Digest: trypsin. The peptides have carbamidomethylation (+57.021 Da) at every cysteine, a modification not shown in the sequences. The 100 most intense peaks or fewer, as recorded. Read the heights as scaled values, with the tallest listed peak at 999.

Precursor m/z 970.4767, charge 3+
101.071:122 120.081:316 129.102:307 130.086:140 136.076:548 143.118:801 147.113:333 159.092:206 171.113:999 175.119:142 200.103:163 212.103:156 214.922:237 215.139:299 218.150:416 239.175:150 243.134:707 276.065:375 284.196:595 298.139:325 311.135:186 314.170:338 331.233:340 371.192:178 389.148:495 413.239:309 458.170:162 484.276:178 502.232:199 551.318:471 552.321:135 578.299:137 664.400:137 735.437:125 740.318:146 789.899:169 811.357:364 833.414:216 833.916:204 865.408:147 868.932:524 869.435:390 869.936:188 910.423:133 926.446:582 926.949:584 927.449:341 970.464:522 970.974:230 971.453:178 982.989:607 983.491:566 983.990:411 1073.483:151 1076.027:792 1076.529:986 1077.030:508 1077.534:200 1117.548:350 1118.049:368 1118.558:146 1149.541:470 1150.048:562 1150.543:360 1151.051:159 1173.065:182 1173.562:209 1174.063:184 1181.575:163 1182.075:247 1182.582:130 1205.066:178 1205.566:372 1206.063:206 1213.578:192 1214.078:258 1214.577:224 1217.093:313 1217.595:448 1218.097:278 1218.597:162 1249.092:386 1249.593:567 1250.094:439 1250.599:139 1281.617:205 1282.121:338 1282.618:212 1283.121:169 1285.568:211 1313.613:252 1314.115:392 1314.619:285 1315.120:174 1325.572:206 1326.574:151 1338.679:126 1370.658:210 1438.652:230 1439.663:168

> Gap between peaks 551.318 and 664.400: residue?
The step is 113.082; leucine or isoleucine (L/I) has residue mass 113.084 and matches it.

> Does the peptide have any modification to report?
Yes, the peptide carries oxidation on M7.

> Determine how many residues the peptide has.
Its length is 25 residues.

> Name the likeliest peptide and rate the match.
AVIEAQM(ox)WLDASWENREEAIGYLAK (confident)

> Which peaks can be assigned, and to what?
101.071 (immonium Q), 129.102 (y1-H2O), 130.086 (y1-NH3), 136.076 (immonium Y), 143.118 (a2), 147.113 (y1), 159.092 (immonium W), 171.113 (b2), 200.103 (internal AQ), 215.139 (internal IE-CO), 218.150 (y2), 243.134 (internal IE), 284.196 (b3), 314.170 (internal IEA), 331.233 (y3), 371.192 (internal EAIG), 413.239 (b4), 484.276 (b5), 551.318 (y5), 552.321 (y5 13C), 664.400 (y6), 735.437 (y7), 789.899 (y13++), 833.414 (y14++), 833.916 (y14++ 13C), 868.932 (y15++), 869.435 (y15++ 13C), 869.936 (y15++ 13C2), 926.446 (y16++), 926.949 (y16++ 13C), 927.449 (y16++ 13C2), 982.989 (y17++), 983.491 (y17++ 13C), 983.990 (y17++ 13C2), 1076.027 (y18++), 1076.529 (y18++ 13C), 1077.030 (y18++ 13C2), 1077.534 (y18++ 13C3), 1117.548 (y19-CH4SO++), 1118.049 (y19-CH4SO++ 13C), 1118.558 (y19-CH4SO++ 13C2), 1149.541 (y19++), 1150.048 (y19++ 13C), 1150.543 (y19++ 13C2), 1151.051 (y19++ 13C3), 1181.575 (y20-CH4SO++), 1182.075 (y20-CH4SO++ 13C), 1182.582 (y20-CH4SO++ 13C2), 1205.066 (y20-NH3++), 1205.566 (y20-NH3++ 13C), 1206.063 (y20-NH3++ 13C2), 1213.578 (y20++), 1214.078 (y20++ 13C), 1214.577 (y20++ 13C2), 1217.093 (y21-CH4SO++), 1217.595 (y21-CH4SO++ 13C), 1218.097 (y21-CH4SO++ 13C2), 1218.597 (y21-CH4SO++ 13C3), 1249.092 (y21++), 1249.593 (y21++ 13C), 1250.094 (y21++ 13C2), 1250.599 (y21++ 13C3), 1281.617 (y22-CH4SO++), 1282.121 (y22-CH4SO++ 13C), 1282.618 (y22-CH4SO++ 13C2), 1283.121 (y22-CH4SO++ 13C3), 1313.613 (y22++), 1314.115 (y22++ 13C), 1314.619 (y22++ 13C2), 1315.120 (y22++ 13C3)

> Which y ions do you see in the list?
y1, y2, y3, y5, y6, y7, y13, y14, y15, y16, y17, y18, y19, y20, y21 and y22.